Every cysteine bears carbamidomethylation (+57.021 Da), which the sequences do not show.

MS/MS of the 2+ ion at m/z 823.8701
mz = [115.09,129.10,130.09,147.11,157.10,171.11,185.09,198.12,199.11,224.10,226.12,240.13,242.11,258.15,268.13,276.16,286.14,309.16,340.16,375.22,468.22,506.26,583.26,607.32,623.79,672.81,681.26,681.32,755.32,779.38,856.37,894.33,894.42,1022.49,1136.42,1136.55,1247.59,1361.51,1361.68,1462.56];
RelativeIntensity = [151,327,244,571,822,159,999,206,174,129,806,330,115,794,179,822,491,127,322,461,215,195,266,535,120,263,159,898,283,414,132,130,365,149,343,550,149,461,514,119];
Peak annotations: b2 = 185.09; y2 = 276.16; a2 = 157.10; int(PQ) = 226.12; a3 = 258.15; y1 = 147.11; b3 = 286.14; y3 = 375.22; y1-H2O = 129.10; int(PQN) = 340.16; y1-NH3 = 130.09; int(PQNQ) = 468.22; int(PQ-CO) = 198.12; y4 = 506.26; b3-H2O = 268.13; int(PT) = 199.11; int(PT-CO) = 171.11
Candidate: SPTPQNQDGDTMVEK (99%)
Modifications: none
Elemental formula: C66H107N19O28S
Calculated monoisotopic mass: 1645.7254 Da
Species: Homo sapiens
Order not fixed by the main ion series: S1-P2, P4-T11

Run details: Species of origin: Homo sapiens. Peptides were produced with trypsin as the protease. Method used for fragmentation: HCD.